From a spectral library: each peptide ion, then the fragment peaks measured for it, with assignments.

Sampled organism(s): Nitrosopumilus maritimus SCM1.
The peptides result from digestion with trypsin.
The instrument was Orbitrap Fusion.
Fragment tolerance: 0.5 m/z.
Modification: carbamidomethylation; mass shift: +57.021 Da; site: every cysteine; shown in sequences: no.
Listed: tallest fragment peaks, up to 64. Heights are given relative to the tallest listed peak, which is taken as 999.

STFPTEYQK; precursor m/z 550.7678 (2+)
116.09: 93
120.08: 944 immonium F
121.12: 151
129.07: 324 y1-H2O+
136.02: 107 immonium Y
143.06: 99
147.11: 290 y1+
157.04: 282
161.10: 158 a2+
171.03: 96 b2-H2O+
185.15: 228
186.10: 130
187.18: 121
189.10: 236 b2+
201.14: 125
214.13: 334
215.09: 165
246.20: 136
257.15: 102 y2-H2O+
260.19: 115
265.16: 134
318.20: 161 b3-H2O+
328.17: 123
383.22: 254 y6++
383.70: 236
384.21: 166
438.30: 96 y3+
439.33: 146
448.30: 111
457.30: 234
478.75: 121
533.25: 106
543.34: 133
543.82: 93
546.32: 274
547.30: 195
552.78: 184
620.25: 137
660.34: 140
662.32: 95
668.33: 139 y5+
669.36: 185
675.38: 176
689.31: 108
696.84: 94
748.36: 141 y6-NH3+
765.47: 527 y6+
766.44: 999
767.42: 234
768.46: 133
774.47: 145
776.41: 199
777.30: 119
788.45: 152
846.50: 103
861.49: 110
889.47: 210
913.49: 205
915.50: 110
916.55: 124
917.42: 148
974.60: 109
1003.43: 113
1004.41: 95
Estimated probability: 99%

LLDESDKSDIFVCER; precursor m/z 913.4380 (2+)
175.12: 176 y1+
185.15: 192
199.19: 366 a2+
227.21: 207 b2+
244.19: 107
245.12: 186
289.18: 135
298.22: 117
301.21: 144
342.28: 274 b3+
447.27: 174 y3-NH3+
464.26: 353 y3+
471.36: 137 b4+
563.34: 200 y4+
577.33: 113 y9++
670.35: 131
673.37: 185 b6+
678.47: 163 y11++
710.40: 500 y5+
711.37: 112 y5+ M+1
718.39: 132
733.89: 137 y12-H2O++
734.35: 124
742.92: 307 y12++
743.39: 236
783.46: 115 b7-H2O+
800.41: 798 y13++
800.90: 435
801.46: 179
823.51: 457 y6+
856.94: 387 y14++
857.44: 199
868.56: 145
888.54: 153 b8+
904.46: 508 prec-H2O++
904.95: 551
905.44: 142
930.49: 371
938.50: 314 y7+
939.48: 136 y7+ M+1
997.54: 170
1003.52: 318 b9+
1025.58: 999 y8+
1026.55: 325 y8+ M+1
1110.57: 218
1116.60: 200 b10+
1153.63: 418 y9+
1154.65: 231 y9+ M+1
1172.67: 125
1239.70: 195
1240.56: 160
1268.65: 356 y10+
1269.62: 156 y10+ M+1
1338.69: 132 y11-NH3+
1339.75: 138 y11-NH3+ M+1
1355.72: 539 y11+
1356.69: 213 y11+ M+1
1415.71: 151
1416.66: 108
1484.72: 123 y12+
1525.73: 181
1542.83: 119
1543.78: 136
1599.80: 266 y13+
Estimated probability: 99%

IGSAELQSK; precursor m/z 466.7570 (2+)
102.13: 42
110.08: 32
129.16: 276 y1-H2O+
130.15: 87
131.14: 57
136.13: 165
143.15: 104 a2+
147.14: 89 y1+
159.18: 70
171.16: 271 b2+
172.12: 33
173.16: 43
175.15: 50
187.20: 105
198.17: 33
201.18: 63
215.23: 48
216.25: 76 y2-H2O+
234.17: 112 y2+
240.24: 45 b3-H2O+
242.24: 53
243.21: 40
244.22: 33
249.27: 55
258.22: 60 b3+
272.18: 46
283.24: 34
288.17: 77
317.18: 46
327.17: 36
344.27: 65 y3-H2O+
345.25: 126 y3-NH3+
362.26: 126 y3+
372.78: 68
373.28: 41
401.27: 141 y8-H2O++
401.79: 62
412.30: 52
413.32: 44
440.30: 56 b5-H2O+
457.35: 81 y4-H2O+
457.82: 94 prec-H2O++
458.31: 143
475.36: 209 y4+
476.34: 46 y4+ M+1
568.31: 33
586.41: 61 y5-H2O+
587.38: 50
604.39: 251 y5+
605.36: 78 y5+ M+1
655.39: 33
675.42: 174 y6+
676.39: 73 y6+ M+1
692.38: 33
718.48: 66
719.48: 35
745.44: 33 y7-NH3+
762.52: 360 y7+
763.46: 164 y7+ M+1
784.53: 42
801.50: 199 y8-H2O+
802.45: 122
819.52: 999 y8+
820.47: 500 y8+ M+1
Estimated probability: 99%

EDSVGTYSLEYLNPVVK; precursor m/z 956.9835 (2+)
147.08: 136 y1+
159.07: 72
169.14: 67
187.16: 66
197.12: 67
227.14: 94 b2-H2O+
245.08: 135 b2+
246.20: 162 y2+
284.13: 78
286.12: 82
296.16: 160
311.30: 67
314.11: 408 b3-H2O+
332.16: 293 b3+
367.24: 200
385.15: 283
395.17: 111
398.26: 84
403.02: 102
410.25: 74
413.21: 141 b4-H2O+
442.35: 822 y4+
443.30: 100 y4+ M+1
460.26: 68 a5+
470.24: 115 b5-H2O+
493.35: 139
511.39: 149
512.37: 73
525.24: 85
553.28: 157
556.37: 331 y5+
571.27: 195 b6-H2O+
572.32: 70 b6-H2O+ M+1
589.29: 90 b6+
595.21: 103
623.28: 67
669.48: 278 y6+
670.46: 121 y6+ M+1
707.55: 83
716.33: 129
734.32: 111 b7-H2O+
769.43: 84
803.41: 70
832.56: 386 y7+
833.54: 180 y7+ M+1
914.44: 150
961.58: 543 y8+
962.63: 139 y8+ M+1
1061.50: 278
1062.52: 73
1074.69: 406 y9+
1075.67: 157 y9+ M+1
1161.72: 999 y10+
1162.68: 313 y10+ M+1
1217.57: 104
1324.76: 639 y11+
1325.78: 279 y11+ M+1
1425.86: 295 y12+
1426.77: 140 y12+ M+1
1464.89: 88 y13-H2O+
1465.77: 72
1482.85: 736 y13+
1483.78: 548 y13+ M+1
1581.93: 68 y14+
Estimated probability: 99%

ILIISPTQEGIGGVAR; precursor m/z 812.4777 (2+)
136.03: 32
175.12: 51 y1+
199.16: 239 a2+
201.13: 39
227.21: 724 b2+
228.16: 59
246.19: 29 y2+
250.11: 128
251.10: 31
278.09: 100
279.16: 27
295.29: 60
296.18: 82
314.21: 99
339.87: 44
340.30: 386 b3+
341.31: 49
360.26: 30
377.21: 97
378.25: 51
399.28: 43
402.23: 32 y4+
409.30: 95
425.28: 53
427.33: 130
453.36: 72 b4+
459.32: 106 y5+
540.47: 47 b5+
542.86: 196 y11++
543.33: 84
571.18: 30
572.33: 30
586.33: 117 y12++
586.85: 47
615.41: 30
629.41: 109 y7+
645.45: 38
699.42: 35 y14++
758.50: 84 y8+
861.51: 40
917.61: 37
918.46: 29
962.52: 102
987.58: 65 y10+
1031.60: 83
1032.67: 28
1061.71: 61
1066.59: 33 y11-H2O+
1084.65: 999 y11+
1085.62: 344 y11+ M+1
1159.69: 48
1162.75: 33
1171.69: 905 y12+
1172.26: 40
1172.67: 394
1245.70: 75
1246.72: 187
1247.70: 107
1284.77: 468 y13+
1285.74: 176 y13+ M+1
1345.83: 54
1346.82: 39
1397.80: 115 y14+
1398.84: 80 y14+ M+1
Estimated probability: 99%

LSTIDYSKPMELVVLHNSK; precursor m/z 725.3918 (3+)
147.14: 431 y1+
173.15: 329 a2+
187.12: 420
201.15: 562 b2+
215.16: 310
216.18: 328
218.19: 317
219.20: 285
229.17: 415
233.16: 377
243.13: 730
244.17: 259
261.17: 530
284.25: 506 b3-H2O+
286.20: 311
297.20: 421
314.16: 460
342.22: 435
366.21: 385
374.22: 294
479.27: 324
485.32: 440 y4+
565.35: 297
598.45: 443 y5+
606.81: 287
611.40: 265
639.43: 261
676.33: 332
697.46: 449 y6+
698.49: 343
807.47: 572
823.04: 287 y14++
872.53: 337
878.53: 311
880.52: 555 y15++
881.03: 729
881.50: 398
890.49: 286 b8-H2O+
896.55: 420
936.53: 712
937.51: 807
947.50: 270
949.53: 650
950.52: 537
951.54: 351
987.53: 381 y17++
988.07: 311
988.55: 308
1004.51: 272
1009.68: 402
1031.59: 359
1032.08: 352
1049.64: 999
1050.65: 510
1072.60: 287
1078.56: 325
1136.67: 728 b10+
1137.60: 487 b10+ M+1
1165.57: 504
1189.54: 351
1190.54: 273
1212.65: 354
1266.73: 641 y11+
1267.73: 430 y11+ M+1
Estimated probability: 99%